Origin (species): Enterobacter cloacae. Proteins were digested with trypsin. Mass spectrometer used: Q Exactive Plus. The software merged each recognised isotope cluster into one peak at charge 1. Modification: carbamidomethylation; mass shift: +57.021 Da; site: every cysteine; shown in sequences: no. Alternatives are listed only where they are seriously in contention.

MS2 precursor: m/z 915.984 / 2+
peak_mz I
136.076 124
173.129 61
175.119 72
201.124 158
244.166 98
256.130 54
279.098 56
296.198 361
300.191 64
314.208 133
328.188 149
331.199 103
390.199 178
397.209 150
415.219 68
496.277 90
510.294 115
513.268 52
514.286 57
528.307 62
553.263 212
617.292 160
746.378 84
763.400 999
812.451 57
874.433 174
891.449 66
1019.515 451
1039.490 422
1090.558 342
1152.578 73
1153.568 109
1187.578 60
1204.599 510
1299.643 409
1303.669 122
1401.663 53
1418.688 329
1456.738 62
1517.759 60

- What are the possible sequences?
  LSIVDVNAGAQPLYNEK
ID confidence: very high, 99%

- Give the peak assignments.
  m/z 136.076: imm Y
m/z 173.129: a2
m/z 201.124: b2
m/z 296.198: b3-H2O
m/z 300.191: SIV internal
m/z 314.208: b3
m/z 328.188: IVD internal
m/z 390.199: y3
m/z 415.219: SIVD internal
m/z 510.294: b5-H2O
m/z 528.307: b5
m/z 553.263: y4
m/z 617.292: PLYNE internal
m/z 746.378: y6-NH3
m/z 763.400: y6
m/z 812.451: b8
m/z 874.433: y7-NH3
m/z 891.449: y7
m/z 1019.515: y9
m/z 1090.558: y10
m/z 1187.578: y11-NH3
m/z 1204.599: y11
m/z 1303.669: y12
m/z 1401.663: y13-NH3
m/z 1418.688: y13
m/z 1517.759: y14

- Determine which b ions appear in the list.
  b2, b3, b5 and b8.

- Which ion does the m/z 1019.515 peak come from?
  The ion at m/z 1019.515 is y9, corresponding to the last 9 residues (GAQPLYNEK), charge 1+.

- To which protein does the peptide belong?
  asparagine synthase (glutamine-hydrolyzing) (EGK68_06140, A0A3R9A096), residues 51 to 67; number of other genes with the same peptide: 3.

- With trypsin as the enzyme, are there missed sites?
  No missed cleavages.